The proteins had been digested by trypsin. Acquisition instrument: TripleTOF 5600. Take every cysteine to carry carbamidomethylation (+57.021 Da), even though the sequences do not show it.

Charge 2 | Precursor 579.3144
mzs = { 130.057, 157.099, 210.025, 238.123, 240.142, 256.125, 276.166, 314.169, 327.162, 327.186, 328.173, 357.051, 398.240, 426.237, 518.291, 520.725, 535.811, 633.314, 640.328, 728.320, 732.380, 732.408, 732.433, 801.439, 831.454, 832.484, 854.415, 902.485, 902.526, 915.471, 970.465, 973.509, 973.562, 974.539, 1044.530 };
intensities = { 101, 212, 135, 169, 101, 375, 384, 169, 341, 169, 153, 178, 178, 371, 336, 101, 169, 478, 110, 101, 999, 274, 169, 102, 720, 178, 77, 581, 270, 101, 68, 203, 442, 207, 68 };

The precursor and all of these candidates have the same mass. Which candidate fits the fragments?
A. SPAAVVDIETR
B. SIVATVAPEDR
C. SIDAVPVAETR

Best fit: A
Match counts for b and y ions: 10 for A, 0 for B and 1 for C.

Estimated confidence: very high
Ions assigned:
157.10: a2
238.12: b3-H2O
256.13: b3
276.17: y2
314.17: int. VVD
327.16: b4
398.24: a5
426.24: b5
518.29: y4
633.31: y5
640.33: b7
732.38: y6
831.45: y7
902.49: y8
973.51: y9